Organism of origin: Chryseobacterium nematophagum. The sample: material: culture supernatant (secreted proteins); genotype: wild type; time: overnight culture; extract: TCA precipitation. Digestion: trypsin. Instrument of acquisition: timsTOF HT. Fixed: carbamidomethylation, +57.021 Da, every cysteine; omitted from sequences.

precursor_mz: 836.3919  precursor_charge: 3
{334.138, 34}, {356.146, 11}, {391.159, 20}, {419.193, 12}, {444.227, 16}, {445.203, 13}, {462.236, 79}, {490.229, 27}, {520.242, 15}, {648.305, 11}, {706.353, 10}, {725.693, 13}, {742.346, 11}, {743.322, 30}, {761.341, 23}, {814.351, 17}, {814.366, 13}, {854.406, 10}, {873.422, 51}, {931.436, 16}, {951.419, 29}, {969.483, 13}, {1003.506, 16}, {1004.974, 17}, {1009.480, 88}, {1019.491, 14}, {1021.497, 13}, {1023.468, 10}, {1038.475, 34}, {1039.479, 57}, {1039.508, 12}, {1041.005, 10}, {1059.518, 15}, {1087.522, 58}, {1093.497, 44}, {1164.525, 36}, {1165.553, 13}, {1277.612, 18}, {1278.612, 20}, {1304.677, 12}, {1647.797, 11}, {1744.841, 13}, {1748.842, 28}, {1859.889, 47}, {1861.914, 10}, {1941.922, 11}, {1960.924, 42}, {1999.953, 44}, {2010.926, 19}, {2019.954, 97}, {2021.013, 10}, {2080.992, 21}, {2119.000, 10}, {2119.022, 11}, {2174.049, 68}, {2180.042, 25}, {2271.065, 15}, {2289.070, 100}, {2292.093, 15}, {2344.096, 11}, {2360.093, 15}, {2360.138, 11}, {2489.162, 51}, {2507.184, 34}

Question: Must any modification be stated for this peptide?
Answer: No, none.

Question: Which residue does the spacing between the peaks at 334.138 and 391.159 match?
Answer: Delta = 57.021; match: glycine (G) (residue mass 57.021).

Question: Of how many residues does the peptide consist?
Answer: The peptide is 24 residues long.

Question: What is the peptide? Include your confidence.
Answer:
1. FADGVGTNPEELLAAAHAGCFTMK, almost certain, 99%

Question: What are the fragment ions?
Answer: 334.138 (b3), 356.146 (int(PEE)), 391.159 (b4), 462.236 (a5), 490.229 (b5), 648.305 (b7), 743.322 (y6), 814.351 (y7), 873.422 (y16^2+), 951.419 (y8), 1009.480 (y19^2+), 1087.522 (y21^2+), 1093.497 (y10), 1164.525 (y11), 1277.612 (y12), 1278.612 (y12 M+1), 1859.889 (y17), 1960.924 (y18), 1999.953 (y19-H2O), 2174.049 (y21), 2271.065 (y22-H2O), 2289.070 (y22), 2360.093 (y23), 2507.184 (p)

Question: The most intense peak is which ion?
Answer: That's y22 at m/z 2289.070, in other words the last 22 residues (DGVGTNPEELLAAAHAGCFTMK), charge 1+.

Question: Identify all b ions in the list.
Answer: b3, b4, b5 and b7.